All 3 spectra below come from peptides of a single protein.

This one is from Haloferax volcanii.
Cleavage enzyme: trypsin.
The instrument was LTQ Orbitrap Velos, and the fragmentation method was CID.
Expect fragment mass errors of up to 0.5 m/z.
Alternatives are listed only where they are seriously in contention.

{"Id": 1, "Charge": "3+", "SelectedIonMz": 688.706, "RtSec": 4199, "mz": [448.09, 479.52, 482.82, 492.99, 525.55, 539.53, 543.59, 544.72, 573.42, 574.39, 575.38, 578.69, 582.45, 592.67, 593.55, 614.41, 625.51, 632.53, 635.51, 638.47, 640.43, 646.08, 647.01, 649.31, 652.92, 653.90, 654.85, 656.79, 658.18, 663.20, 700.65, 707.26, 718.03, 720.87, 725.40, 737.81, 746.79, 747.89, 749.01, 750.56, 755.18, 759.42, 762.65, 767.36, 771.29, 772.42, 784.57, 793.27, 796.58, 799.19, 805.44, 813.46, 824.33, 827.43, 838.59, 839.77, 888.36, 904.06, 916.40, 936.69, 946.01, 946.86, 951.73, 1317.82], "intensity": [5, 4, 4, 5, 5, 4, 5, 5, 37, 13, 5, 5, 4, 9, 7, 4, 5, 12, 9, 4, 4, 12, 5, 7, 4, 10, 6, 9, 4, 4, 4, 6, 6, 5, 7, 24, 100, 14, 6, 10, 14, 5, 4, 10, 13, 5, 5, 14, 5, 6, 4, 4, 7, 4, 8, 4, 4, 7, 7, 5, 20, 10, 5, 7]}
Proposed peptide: TRLSDAREALLAAATPHDR
Posterior probability: 98%
Peak assignments: {"b5": 573.42, "b5 isotope": 574.39, "b17^3+": 592.67, "y5": 625.51, "y14-18^2+ or y14-17^2+": 737.81, "y14^2+": 746.79, "y7-17": 750.56, "y7": 767.36, "b15^2+": 771.29, "y17^2+": 904.06, "y9": 951.73}

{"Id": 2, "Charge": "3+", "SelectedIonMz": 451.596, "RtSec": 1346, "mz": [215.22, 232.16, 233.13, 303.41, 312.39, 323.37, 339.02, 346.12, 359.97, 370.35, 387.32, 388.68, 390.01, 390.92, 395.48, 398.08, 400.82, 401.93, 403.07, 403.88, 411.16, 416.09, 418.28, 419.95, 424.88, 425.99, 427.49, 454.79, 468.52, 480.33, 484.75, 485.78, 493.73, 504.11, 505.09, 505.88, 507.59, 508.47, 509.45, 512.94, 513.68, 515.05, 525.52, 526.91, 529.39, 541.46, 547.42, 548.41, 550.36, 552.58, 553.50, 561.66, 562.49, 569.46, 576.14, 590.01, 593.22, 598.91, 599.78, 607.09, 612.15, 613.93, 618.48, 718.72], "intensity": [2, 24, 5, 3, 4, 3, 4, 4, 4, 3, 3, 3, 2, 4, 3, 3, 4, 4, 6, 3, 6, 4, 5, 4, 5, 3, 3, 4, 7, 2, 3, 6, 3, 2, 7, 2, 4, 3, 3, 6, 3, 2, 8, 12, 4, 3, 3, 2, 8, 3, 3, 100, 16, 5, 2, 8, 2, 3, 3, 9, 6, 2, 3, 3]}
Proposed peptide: IVRRPLAEADGR
Posterior probability: 99%
Peak assignments: {"y2": 232.16, "y4": 418.28, "b4": 525.52, "b10^2+": 561.66, "b11^2+": 590.01}

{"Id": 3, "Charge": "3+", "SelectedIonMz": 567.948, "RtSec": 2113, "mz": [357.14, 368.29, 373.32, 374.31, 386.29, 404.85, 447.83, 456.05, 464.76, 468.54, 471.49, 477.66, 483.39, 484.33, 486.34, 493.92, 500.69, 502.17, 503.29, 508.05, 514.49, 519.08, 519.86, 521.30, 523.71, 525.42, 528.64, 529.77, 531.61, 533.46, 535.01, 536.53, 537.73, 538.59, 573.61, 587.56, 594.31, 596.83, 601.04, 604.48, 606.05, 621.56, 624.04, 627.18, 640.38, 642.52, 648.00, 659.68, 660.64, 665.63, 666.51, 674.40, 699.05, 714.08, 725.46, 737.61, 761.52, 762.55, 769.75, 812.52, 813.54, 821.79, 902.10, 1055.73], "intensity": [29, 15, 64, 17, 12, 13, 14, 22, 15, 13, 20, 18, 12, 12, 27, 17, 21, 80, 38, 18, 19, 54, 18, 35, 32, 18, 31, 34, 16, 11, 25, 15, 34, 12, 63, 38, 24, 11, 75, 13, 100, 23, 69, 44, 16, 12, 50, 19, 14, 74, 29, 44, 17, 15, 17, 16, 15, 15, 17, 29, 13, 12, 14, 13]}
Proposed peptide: VKLDPSGDESTAEPTR
Posterior probability: 99%
Peak assignments: {"y3": 373.32, "y3 isotope": 374.31, "b9^2+": 471.49, "y4-18": 484.33, "a5": 525.42, "b12^2+": 601.04, "y12^2+": 624.04, "b6": 640.38, "b13^2+": 665.63, "y6": 674.40, "b14^2+": 714.08, "y7": 761.52, "b8": 812.52, "b8 isotope": 813.54}

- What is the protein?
  Molybdopterin molybdotransferase MoeA (JK351_15670, A0A8T5C3K3).

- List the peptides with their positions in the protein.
  TRLSDAREALLAAATPHDR (15-33), IVRRPLAEADGR (34-45), VKLDPSGDESTAEPTR (350-365).

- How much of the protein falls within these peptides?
  Residues covered: 47; residues in the protein: 406; coverage: 12%.